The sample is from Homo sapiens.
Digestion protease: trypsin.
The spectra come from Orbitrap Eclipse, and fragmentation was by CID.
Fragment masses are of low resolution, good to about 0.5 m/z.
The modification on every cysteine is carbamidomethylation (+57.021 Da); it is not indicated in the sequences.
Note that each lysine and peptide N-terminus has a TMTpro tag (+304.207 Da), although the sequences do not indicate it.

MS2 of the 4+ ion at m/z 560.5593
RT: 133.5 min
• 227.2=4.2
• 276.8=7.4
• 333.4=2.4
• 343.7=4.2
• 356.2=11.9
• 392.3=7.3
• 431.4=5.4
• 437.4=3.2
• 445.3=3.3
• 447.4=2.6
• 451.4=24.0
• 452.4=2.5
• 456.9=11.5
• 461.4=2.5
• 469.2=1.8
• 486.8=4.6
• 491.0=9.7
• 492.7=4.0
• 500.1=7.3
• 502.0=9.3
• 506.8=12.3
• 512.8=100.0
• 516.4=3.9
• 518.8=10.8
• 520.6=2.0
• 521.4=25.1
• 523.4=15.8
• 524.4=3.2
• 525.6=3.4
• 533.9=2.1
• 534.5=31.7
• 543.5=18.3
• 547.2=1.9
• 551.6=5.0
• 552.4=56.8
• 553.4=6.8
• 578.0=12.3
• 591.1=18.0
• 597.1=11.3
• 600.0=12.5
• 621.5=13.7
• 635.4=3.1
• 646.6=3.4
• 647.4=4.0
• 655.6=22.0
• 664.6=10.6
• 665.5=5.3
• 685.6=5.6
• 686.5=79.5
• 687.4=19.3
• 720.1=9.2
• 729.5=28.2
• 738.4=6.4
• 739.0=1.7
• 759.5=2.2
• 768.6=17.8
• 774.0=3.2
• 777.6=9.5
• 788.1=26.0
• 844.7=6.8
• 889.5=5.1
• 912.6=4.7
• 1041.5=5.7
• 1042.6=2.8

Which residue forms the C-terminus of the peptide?
Lysine (K).

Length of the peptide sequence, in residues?
It contains 14 residues.

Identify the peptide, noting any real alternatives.
AFYPEEISSM(+15.99)VLTK
Estimated probability: 99%

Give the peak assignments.
m/z 276.8: y2 2+
m/z 333.4: y3 2+
m/z 451.4: y1
m/z 452.4: y1 isotope
m/z 521.4: b6 2+
m/z 523.4: b2
m/z 524.4: b2 isotope
m/z 534.5: y7-H2O 2+ or y2-H2O
m/z 543.5: y7 2+
m/z 552.4: y2
m/z 553.4: y2 isotope
m/z 578.0: b7 2+
m/z 591.1: y8-H2O 2+
m/z 600.0: y8 2+
m/z 621.5: b8 2+
m/z 647.4: y3-H2O
m/z 655.6: y9-H2O 2+
m/z 664.6: y9 2+
m/z 686.5: b3
m/z 687.4: b3 isotope
m/z 720.1: y10-H2O 2+
m/z 738.4: b10 2+
m/z 768.6: y11-H2O 2+
m/z 777.6: y11 2+
m/z 788.1: b11 2+
m/z 844.7: b12 2+
m/z 912.6: b5
m/z 1041.5: b6
m/z 1042.6: b6 isotope